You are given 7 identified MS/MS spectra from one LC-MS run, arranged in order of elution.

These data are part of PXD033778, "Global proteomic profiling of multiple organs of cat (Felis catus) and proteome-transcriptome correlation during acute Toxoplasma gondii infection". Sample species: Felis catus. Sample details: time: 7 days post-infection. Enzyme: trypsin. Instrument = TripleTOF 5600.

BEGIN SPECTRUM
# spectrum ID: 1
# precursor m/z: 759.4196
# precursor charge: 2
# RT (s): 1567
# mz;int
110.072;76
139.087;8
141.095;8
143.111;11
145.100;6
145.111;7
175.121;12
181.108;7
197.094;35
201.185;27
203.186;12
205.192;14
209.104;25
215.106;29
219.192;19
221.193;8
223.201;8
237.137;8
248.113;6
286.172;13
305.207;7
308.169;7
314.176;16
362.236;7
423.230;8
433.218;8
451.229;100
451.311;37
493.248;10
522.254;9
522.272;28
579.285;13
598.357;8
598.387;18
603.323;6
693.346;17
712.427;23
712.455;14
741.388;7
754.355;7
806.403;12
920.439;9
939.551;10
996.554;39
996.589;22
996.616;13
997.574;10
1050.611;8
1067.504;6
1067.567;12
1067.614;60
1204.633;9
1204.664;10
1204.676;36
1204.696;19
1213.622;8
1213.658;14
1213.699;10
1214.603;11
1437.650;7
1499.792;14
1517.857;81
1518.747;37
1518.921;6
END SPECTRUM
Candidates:
1) [Acetyl]-TAVHAGNINFK[iTRAQ8plex]	0.99
Protein match: Catenin alpha 1 (CTNNA1, A0ABI7ZCV9)
Assignments:
110.072 → immonium H
181.108 → internal HA-CO
197.094 → b2-H2O
209.104 → internal HA
215.106 → b2
237.137 → internal VH
286.172 → a3
308.169 → internal AVH
314.176 → b3
433.218 → b4-H2O
451.229 → b4
451.311 → y1
522.272 → b5
579.285 → b6
598.387 → y2
712.427 → y3
806.403 → b8
939.551 → y5
996.589 → y6
1067.614 → y7
1204.676 → y8

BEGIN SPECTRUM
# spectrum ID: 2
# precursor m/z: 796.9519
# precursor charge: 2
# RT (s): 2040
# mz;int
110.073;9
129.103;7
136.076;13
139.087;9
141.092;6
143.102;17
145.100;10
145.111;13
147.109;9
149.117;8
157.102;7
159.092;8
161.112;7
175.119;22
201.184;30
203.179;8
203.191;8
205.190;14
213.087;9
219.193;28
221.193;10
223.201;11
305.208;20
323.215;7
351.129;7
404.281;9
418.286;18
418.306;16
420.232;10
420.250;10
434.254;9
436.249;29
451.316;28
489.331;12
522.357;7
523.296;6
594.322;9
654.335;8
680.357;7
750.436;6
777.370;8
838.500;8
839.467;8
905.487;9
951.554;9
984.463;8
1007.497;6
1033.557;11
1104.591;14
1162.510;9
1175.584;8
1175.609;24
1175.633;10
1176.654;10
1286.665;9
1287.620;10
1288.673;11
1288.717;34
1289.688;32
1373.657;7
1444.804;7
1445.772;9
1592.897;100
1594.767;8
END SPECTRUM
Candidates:
1) [iTRAQ8plex]-LAAQSC[Carbamidomethyl]ALSLVR	0.90
Protein match: RNA helicase (DHX9, A0ABI7WE28)
Assignments:
175.119 → y1
489.331 → b2
905.487 → y8
1033.557 → y9
1104.591 → y10
1175.609 → y11

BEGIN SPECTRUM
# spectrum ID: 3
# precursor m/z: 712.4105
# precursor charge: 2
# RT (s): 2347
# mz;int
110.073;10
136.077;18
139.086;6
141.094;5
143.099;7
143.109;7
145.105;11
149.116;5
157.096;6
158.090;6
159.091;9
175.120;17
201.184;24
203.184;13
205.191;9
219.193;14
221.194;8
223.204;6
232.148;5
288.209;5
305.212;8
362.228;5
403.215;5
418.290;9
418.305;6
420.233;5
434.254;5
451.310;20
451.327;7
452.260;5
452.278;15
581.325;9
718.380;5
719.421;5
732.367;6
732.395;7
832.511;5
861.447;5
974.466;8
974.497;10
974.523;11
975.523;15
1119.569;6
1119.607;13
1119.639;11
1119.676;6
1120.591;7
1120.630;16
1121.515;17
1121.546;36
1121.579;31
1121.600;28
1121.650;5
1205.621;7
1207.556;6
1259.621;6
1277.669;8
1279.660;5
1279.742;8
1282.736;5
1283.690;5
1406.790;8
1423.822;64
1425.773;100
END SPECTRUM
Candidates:
1) [iTRAQ8plex]-GETLGLIGFGR	0.90
Protein match: C-terminal binding protein 2 (CTBP2, A0ABI7WUZ7)
Assignments:
158.090 → y1-NH3
175.120 → y1
305.212 → whole tag
362.228 → b1
719.421 → y7
832.511 → y8
1423.822 → prec

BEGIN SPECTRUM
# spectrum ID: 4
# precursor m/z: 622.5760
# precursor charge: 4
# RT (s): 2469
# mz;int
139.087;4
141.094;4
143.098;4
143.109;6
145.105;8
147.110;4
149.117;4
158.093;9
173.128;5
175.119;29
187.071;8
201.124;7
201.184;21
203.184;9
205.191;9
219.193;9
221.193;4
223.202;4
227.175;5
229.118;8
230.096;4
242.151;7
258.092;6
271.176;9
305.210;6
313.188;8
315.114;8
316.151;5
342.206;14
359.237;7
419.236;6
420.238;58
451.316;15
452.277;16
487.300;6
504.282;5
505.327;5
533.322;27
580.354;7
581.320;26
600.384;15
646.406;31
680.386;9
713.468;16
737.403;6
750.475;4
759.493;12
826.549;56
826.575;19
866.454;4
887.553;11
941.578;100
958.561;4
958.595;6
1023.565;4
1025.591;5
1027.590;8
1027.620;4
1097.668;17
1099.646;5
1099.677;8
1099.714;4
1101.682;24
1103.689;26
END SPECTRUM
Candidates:
1) [iTRAQ8plex]-FEVGEGESLDLPC[Carbamidomethyl]GLEK[iTRAQ8plex]	0.90
Protein match: peptidylprolyl isomerase (FKBP4, A0ABI7Z705)
Assignments:
305.210 → whole tag
451.316 → y1
452.277 → b1
504.282 → y6^2
580.354 → y2
581.320 → b2
680.386 → b3
737.403 → b4
750.475 → y4
866.454 → b5

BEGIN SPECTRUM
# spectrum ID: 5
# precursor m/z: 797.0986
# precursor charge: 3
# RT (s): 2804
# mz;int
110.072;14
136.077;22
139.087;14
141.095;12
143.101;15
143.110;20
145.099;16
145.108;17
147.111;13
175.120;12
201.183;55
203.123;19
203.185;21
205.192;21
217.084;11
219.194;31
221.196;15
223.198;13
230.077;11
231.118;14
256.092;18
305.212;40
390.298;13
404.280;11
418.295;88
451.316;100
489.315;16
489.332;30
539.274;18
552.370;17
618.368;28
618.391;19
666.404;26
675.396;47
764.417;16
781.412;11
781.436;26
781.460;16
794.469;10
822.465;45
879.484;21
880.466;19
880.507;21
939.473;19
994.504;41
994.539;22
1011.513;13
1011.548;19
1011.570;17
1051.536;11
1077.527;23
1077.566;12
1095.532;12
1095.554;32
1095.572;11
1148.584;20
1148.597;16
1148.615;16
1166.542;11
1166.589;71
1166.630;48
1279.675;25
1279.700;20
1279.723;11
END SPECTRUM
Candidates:
1) [iTRAQ8plex]-IAEGFGDTALVMVDNTK[iTRAQ8plex]	0.99
Protein match: MPN domain-containing protein (EMC8, A0ABI7WGR1)
Assignments:
230.077 → internal DN
305.212 → whole tag
390.298 → a1
418.295 → b1
451.316 → y1
489.332 → b2
552.370 → y2
618.368 → b3
666.404 → y3
675.396 → b4
764.417 → y4-NH3
781.436 → y4
794.469 → a5
822.465 → b5
879.484 → b6
880.507 → y5
994.504 → b7
1011.548 → y6
1077.566 → b8-H2O
1095.554 → b8
1148.584 → b9-H2O
1166.589 → b9
1279.675 → b10

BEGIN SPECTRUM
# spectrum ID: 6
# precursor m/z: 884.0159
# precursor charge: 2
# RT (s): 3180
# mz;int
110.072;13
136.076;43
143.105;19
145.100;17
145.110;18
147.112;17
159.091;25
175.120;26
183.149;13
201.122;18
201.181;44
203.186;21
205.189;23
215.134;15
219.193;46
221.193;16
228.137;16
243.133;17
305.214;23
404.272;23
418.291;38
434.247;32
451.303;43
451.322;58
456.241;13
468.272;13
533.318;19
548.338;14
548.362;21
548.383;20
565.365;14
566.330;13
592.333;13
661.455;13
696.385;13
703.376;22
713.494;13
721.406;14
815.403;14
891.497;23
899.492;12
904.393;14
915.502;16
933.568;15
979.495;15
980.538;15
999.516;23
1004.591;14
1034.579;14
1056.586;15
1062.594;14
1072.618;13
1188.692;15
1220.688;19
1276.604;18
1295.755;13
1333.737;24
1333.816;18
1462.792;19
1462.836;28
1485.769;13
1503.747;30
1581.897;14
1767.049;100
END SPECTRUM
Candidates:
1) [iTRAQ8plex]-ELSSLGLLNTLFR	0.90
Protein match: MYB binding protein 1a (MYBBP1A, A0ABI8AC58)
Assignments:
175.120 → y1
305.214 → whole tag
434.247 → b1
721.406 → b4
891.497 → b6
933.568 → y8
1004.591 → b7
1220.688 → y11

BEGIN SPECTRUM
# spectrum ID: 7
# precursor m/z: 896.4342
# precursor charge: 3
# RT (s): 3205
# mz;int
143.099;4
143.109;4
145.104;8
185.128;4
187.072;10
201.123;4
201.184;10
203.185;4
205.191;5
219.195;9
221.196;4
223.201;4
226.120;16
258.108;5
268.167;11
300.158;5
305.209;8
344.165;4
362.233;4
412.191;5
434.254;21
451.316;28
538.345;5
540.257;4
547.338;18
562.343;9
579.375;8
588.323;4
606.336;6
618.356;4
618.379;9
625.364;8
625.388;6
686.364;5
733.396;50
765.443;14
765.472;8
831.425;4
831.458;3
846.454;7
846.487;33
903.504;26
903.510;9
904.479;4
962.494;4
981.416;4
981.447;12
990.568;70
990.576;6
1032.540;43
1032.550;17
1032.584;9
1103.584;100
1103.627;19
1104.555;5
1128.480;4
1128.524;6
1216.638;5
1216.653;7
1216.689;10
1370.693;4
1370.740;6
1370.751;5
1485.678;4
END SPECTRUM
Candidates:
1) [iTRAQ8plex]-GPEYDDFLDEFMEAVSSK[iTRAQ8plex]	0.90
Protein match: Malic enzyme (ME1, A0ABI7X4M8)
Assignments:
305.209 → whole tag
362.233 → b1
451.316 → y1
538.345 → y2
588.323 → b3
625.388 → y3
733.396 → b4-H2O
981.447 → b6
1128.524 → b7
1485.678 → b10
Probable second peptide in the scan: [iTRAQ8plex]-EIADLGEALATVVIPQWQK[iTRAQ8plex], 3+, precursor 897.18. Ions: b2 547.338, y2 579.375, b3 618.379, b5 846.487, b6 903.510, y5 990.568, b7 1032.550, b8 1103.584